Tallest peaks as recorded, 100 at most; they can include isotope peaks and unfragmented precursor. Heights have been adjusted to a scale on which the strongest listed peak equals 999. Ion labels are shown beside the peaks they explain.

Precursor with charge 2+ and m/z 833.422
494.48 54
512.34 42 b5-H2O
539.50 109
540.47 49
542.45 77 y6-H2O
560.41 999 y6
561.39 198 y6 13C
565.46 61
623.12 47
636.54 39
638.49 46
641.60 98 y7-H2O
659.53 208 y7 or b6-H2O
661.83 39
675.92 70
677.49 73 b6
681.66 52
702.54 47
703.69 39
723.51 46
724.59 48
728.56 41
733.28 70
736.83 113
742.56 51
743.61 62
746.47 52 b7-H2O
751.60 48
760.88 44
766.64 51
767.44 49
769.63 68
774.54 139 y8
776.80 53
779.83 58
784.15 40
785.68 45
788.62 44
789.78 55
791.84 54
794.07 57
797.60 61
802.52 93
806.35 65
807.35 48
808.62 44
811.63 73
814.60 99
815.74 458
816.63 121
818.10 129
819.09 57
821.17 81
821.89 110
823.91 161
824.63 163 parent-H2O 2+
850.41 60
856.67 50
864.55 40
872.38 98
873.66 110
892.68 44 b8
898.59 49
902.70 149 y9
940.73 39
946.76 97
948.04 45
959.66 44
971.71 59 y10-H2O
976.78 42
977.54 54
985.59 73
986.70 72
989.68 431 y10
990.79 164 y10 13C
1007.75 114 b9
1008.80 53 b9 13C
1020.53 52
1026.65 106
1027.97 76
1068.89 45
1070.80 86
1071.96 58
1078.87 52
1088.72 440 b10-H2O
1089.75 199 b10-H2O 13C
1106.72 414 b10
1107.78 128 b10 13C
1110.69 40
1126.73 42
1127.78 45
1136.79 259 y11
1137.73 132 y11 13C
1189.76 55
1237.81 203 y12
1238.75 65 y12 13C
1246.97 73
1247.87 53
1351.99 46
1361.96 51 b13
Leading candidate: ESVLTFSQDVPGTSAK - 99%
Intensity explained: 50% | Bond coverage: 8 of 15 | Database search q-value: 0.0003 | Precursor neutral mass: 1664.829 Da | Order not shown by the fragments: E1-L4, P11-T13, S14-K16

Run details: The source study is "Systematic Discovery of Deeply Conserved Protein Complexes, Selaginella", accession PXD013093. Sample from Selaginella moellendorffii. Proteolysis was carried out with trypsin. Instrument = Orbitrap Fusion Lumos. MS2 resolution: low (0.5 m/z tolerance).